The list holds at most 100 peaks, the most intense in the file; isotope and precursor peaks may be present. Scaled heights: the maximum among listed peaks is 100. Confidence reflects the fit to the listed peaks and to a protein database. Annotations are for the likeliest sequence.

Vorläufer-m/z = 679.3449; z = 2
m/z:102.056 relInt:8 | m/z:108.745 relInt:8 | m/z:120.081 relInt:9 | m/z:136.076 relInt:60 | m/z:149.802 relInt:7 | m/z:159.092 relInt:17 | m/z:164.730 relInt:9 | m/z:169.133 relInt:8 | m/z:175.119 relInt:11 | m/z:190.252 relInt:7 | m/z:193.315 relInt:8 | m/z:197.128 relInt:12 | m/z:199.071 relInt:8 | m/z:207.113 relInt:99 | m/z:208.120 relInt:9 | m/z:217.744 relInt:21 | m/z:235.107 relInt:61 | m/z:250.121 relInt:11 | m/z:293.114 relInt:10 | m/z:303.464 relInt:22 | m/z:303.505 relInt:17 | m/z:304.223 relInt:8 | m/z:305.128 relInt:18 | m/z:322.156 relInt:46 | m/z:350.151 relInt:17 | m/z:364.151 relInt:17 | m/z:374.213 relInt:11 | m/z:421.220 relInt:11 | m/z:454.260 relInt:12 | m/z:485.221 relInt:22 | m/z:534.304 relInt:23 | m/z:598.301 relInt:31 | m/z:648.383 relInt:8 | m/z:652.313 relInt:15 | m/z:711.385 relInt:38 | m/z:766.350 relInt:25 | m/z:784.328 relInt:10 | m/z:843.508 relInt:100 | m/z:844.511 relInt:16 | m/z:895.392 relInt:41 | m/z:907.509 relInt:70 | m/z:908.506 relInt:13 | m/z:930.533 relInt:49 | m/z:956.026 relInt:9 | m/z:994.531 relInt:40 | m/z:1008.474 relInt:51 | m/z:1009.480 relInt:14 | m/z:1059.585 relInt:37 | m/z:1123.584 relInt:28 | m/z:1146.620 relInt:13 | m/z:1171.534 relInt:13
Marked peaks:
- 175.12: y1
- 322.16: y2
- 485.22: y3
- 598.30: y4
- 711.39: y5
- 907.51: y7
- 454.26: y7++
- 994.53: y8
- 1123.58: y9
- 235.11: b2
- 364.15: b3
- 305.13: y2-NH3
- 421.22: y3-CH4SO
- 534.30: y4-CH4SO
- 843.51: y7-CH4SO
- 1059.59: y9-CH4SO
- 207.11: a2
- 169.13: internal-PV-CO
- 197.13: internal-PV
- 293.11: internal-YE
- 102.06: immonium E
- 136.08: immonium Y
- 844.51: y7-CH4SO isotope
- 908.51: y7 isotope
Sequence: AYESPVIIYM(+15.99)R [confident, 99%]
Modifications: oxidation on M10
Molecular formula: C62H96N14O18S
Calculated monoisotopic mass: 1356.6748 Da
Mass error: +0.3 ppm
Share of listed intensity explained: 64%
Species: Drosophila melanogaster
Observed mass: 1356.675 Da
Probably co-isolated: WYIENYDQAR, 2+, precursor 679.31. Ions: b2 350.15, y3 374.21, y6 766.35, y7 895.39, y8 1008.47, y9 1171.53

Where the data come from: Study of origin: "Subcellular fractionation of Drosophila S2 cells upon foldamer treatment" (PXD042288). The origin of the sample is Drosophila melanogaster. Sample conditions: material: cultured cells; medium: Schneider's Drosophila medium; time: 48 h. Protein digestion was performed with trypsin. For these measurements the instrument was Q Exactive HF and fragmentation was done by HCD.